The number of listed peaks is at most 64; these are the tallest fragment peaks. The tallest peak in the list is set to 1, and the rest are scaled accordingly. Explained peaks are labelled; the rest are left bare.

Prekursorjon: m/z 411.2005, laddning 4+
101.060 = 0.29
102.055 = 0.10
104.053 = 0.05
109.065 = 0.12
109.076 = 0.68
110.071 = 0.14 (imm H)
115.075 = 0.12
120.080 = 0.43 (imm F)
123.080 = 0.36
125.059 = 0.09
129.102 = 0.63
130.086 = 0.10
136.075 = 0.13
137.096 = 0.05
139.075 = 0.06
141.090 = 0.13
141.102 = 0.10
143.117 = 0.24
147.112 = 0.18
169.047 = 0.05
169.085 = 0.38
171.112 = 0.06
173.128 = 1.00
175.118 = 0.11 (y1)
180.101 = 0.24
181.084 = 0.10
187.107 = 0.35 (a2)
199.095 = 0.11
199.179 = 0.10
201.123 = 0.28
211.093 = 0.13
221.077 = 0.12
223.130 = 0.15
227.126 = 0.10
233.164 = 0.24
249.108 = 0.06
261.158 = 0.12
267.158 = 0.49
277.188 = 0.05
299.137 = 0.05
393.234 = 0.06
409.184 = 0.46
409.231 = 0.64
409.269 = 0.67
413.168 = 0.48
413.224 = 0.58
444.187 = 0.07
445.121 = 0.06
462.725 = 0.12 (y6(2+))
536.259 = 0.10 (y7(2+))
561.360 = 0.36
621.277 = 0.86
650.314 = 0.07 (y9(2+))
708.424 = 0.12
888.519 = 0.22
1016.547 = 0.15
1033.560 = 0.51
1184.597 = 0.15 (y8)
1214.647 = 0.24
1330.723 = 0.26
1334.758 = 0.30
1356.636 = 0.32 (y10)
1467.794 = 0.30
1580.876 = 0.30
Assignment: DVAGDIFHQQC[+57.0215]K[+68.0262]R, probability 35%
Measured neutral mass: 1640.773 Da

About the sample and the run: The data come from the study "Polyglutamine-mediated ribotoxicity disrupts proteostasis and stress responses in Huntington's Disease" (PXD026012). Species listed for the study: Homo sapiens and Mus musculus. Recorded for this sample: method: HCD, Orbitrap MS/MS peak list (MaxQuant). Proteolysis: trypsin. These are deconvoluted peaks, so an ion of higher charge, the precursor included, can appear at its 1+ m/z.